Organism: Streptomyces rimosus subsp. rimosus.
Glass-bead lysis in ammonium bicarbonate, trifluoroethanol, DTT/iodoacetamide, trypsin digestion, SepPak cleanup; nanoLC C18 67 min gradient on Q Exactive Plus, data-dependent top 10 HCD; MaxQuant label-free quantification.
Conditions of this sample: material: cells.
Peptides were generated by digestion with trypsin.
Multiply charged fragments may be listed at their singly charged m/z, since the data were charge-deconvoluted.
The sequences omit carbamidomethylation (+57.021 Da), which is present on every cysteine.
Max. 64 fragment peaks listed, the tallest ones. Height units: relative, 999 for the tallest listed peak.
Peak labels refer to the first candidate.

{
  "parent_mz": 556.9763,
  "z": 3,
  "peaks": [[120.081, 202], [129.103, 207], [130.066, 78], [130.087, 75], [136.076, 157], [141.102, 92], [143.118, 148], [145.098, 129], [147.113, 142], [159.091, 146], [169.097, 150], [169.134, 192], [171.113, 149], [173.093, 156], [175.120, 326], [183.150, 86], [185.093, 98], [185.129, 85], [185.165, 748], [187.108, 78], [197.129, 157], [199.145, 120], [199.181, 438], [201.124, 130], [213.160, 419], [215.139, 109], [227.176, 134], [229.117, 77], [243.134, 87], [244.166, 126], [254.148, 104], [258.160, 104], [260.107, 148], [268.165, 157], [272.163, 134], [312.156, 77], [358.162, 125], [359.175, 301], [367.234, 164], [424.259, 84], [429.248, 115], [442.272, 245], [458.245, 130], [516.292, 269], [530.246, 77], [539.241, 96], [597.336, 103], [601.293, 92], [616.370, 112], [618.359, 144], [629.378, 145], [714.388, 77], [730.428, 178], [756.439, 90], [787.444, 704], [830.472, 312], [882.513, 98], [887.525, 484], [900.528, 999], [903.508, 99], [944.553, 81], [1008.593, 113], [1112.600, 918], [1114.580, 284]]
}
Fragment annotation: y1 = 147.113, y4++ = 244.166, y8 = 830.472, b2 = 173.093, b5 = 530.246, y1-H2O = 129.103, y1-NH3 = 130.087, y10-H2O = 1008.593, b3-H2O = 268.165, a2 = 145.098
Leading candidate: TALEDIPVGTQGQVIK
Assignment confidence: highly likely
Formula: C73H125N19O25; Theoretical neutral mass: 1667.9094 Da; Intensity explained: 12%